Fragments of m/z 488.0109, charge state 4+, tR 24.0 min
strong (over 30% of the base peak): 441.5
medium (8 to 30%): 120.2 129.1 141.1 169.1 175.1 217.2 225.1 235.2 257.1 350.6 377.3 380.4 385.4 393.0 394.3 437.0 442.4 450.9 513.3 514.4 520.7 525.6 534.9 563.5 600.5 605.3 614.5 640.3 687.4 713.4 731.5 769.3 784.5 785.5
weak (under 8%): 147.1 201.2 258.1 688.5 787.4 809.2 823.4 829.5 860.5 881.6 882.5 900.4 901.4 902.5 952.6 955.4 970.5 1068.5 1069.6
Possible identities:
1) SHDGDKFIPAPPSSPLRK, probability 99%
PTMs: none | Molecular formula: C87H137N25O26 | Calculated monoisotopic mass: 1948.0167 Da | Matched intensity: 59% | Backbone bonds with an ion: 11 of 17 | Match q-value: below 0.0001 | Protein match: CCR4-NOT transcription complex subunit 10 (Cnot10, Q8BH15) | Location: 508-525 | Taxon: Mus musculus | Observed mass: 1948.014 Da
Assignments: F immonium = 120.2; y1-H2O = 129.1; y1 = 147.1; b2 = 225.1; y10³⁺ = 350.6; y7²⁺ = 393.0; y8²⁺ = 441.5; b8²⁺ or b13³⁺ = 450.9; y4 = 513.3; y4 iso1 = 514.4; y10²⁺ = 525.6; b10²⁺ = 534.9; y5 = 600.5; b6 = 640.3; y6 = 687.4; b7-H2O = 769.3; y7 = 784.5; y7 iso1 = 785.5; b7 = 787.4; y8 = 881.6; b8 = 900.4; b8 iso1 = 901.4; y9 = 952.6; b10 = 1068.5; b10 iso1 = 1069.6

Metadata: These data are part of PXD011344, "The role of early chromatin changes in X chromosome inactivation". In terms of species, the sample is from Mus musculus. Conditions of this sample: strain: TX1072 female embryonic stem cell line or derived clone; material: embryonic stem cell nuclear extract; extract: anti-FLAG immunoprecipitation, on-bead digest. Digestion protease: trypsin. Instrument and fragmentation method: Orbitrap Fusion, HCD. Fragment tolerance: 0.5 m/z.